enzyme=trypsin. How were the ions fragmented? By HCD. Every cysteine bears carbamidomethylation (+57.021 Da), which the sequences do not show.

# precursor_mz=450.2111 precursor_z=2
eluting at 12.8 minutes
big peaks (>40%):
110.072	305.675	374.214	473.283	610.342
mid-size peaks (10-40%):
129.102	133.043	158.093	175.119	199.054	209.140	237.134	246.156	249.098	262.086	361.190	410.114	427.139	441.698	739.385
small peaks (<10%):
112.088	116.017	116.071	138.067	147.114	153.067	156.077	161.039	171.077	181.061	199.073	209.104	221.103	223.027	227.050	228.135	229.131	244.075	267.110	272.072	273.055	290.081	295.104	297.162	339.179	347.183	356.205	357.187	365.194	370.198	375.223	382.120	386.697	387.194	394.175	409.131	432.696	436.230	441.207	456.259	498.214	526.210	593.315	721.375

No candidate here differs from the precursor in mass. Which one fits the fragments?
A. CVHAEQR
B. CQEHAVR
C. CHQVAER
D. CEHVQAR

Best fit: D

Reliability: very strong, 99%
Interpreted peaks: 175.119 (y1), 246.156 (y2), 374.214 (y3), 473.283 (y4), 610.342 (y5), 305.675 (y5²⁺), 739.385 (y6), 370.198 (y6²⁺), 290.081 (b2), 427.139 (b3), 526.210 (b4), 158.093 (y1-NH3), 229.131 (y2-NH3), 356.205 (y3-H2O), 357.187 (y3-NH3), 456.259 (y4-NH3), 593.315 (y5-NH3), 297.162 (y5-NH3²⁺), 721.375 (y6-H2O), 361.190 (y6-H2O²⁺), 272.072 (b2-H2O), 409.131 (b3-H2O), 133.043 (a1), 262.086 (a2), 498.214 (a4), 441.207 (p-H2O²⁺), 441.698 (p-NH3²⁺), 209.140 (internal HV-CO), 228.135 (internal VQ), 237.134 (internal HV), 249.098 (internal EH-H2O), 267.110 (internal EH), 365.194 (internal HVQ), 436.230 (internal HVQA), 110.072 (imm(H)), 112.088 (imm(R-NH3))